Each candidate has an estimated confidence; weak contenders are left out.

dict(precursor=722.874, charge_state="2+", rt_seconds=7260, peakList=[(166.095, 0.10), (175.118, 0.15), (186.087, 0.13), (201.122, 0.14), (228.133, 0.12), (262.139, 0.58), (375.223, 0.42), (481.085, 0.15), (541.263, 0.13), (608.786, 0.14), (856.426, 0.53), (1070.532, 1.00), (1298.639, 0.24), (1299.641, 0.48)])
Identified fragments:
  262.139 y2 +DK
  375.223 y3 +L
  856.426 b7
  1070.532 b9 +VD
  1298.639 b11 +LD
Call: GRVEWVEVDLDK - 90%
Modified residues: none; Calculated mass: 1443.7358 Da; Intensity explained: 64%; Organism: Pseudomonas aeruginosa; Order taken from the database: G1-E7, V8-D9

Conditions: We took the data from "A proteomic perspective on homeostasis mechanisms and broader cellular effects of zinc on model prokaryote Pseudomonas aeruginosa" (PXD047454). The origin of the sample is Pseudomonas aeruginosa PAO1. Conditions of this sample: material: cells; medium: M9 minimal medium; time: 16 h (mid-log phase). Cleaved with trypsin. The instrument in this experiment was Q Exactive.